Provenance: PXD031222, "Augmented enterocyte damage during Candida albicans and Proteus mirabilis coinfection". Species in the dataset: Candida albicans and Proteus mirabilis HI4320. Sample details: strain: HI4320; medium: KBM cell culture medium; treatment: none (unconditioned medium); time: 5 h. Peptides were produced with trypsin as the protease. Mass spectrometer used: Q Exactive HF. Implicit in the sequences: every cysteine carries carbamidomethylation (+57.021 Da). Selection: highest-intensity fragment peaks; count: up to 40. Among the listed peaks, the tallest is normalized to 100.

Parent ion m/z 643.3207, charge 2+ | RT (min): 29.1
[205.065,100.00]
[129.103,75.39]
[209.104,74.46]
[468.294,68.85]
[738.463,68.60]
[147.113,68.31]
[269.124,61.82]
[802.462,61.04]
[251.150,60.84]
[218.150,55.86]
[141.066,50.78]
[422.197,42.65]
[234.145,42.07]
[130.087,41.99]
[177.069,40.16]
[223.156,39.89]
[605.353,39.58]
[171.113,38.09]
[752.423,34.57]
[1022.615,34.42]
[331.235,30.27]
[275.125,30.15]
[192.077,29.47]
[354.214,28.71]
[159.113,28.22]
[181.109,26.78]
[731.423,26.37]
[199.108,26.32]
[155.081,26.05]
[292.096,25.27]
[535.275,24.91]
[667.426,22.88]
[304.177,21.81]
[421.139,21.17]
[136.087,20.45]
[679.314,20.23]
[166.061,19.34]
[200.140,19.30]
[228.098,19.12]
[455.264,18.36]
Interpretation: M[Oxidation]GSEIFHHLAK (prob. 99%)
Calculated mass: 1284.6285 Da
Precursor mass error: -1.3 ppm
Bond coverage: 9 of 10
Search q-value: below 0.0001
Labelled peaks: y1 147.113, y2 218.150, y3 331.235, y4 468.294, y5 605.353, y6 752.423, b2 205.065, b3 292.096, b4 421.139, y1-H2O 129.103, y1-NH3 130.087, y2-H2O 200.140, b2-CH4SO 141.066, b3-CH4SO 228.098, a2 177.069, internal FHH 422.197, internal IFHH 535.275